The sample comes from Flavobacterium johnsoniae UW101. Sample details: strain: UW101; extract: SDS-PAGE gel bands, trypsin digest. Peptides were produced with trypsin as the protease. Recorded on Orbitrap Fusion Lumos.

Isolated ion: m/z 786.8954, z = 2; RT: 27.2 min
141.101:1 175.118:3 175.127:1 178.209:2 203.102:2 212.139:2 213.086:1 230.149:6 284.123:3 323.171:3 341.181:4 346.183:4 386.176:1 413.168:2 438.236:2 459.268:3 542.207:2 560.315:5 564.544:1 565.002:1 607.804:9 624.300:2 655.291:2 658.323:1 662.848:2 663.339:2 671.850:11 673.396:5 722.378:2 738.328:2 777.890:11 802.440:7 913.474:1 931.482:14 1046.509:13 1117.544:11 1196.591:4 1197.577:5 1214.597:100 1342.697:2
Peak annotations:
y(1)	175.12
y(3)	346.18
y(4)	459.27
y(5)	560.32
y(6)	673.40
y(7)	802.44
y(8)	931.48
y(9)	1046.51
y(10)	1117.54
y(11)	1214.60
y(11)++	607.80
y(12)	1342.70
y(12)++	671.85
y(13)++	722.38
b(7)++	386.18
y(8)-H2O	913.47
y(11)-H2O	1196.59
y(11)-NH3	1197.58
y(12)-H2O++	662.85
y(12)-NH3++	663.34
b(2)-H2O	213.09
b(3)-H2O	341.18
b(4)-H2O	438.24
b(6)-H2O	624.30
a(2)	203.10
p-H2O++	777.89
internal TK-H2O	212.14
internal TK	230.15
internal PAD	284.12
internal PADE	413.17
internal PADEE	542.21
internal PADEEL	655.29
Best candidate: ETKPADEELTLGNR
Confidence: 0.99
Runners-up: nothing close
Modified residues: none | Precursor mass error: -1.8 ppm | Intensity explained: 95% | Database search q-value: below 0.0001 | Protein: Hypothetical lipoprotein (Fjoh_1777, A5FJ14) | Protein positions: 25-38 | Measured neutral mass: 1571.776 Da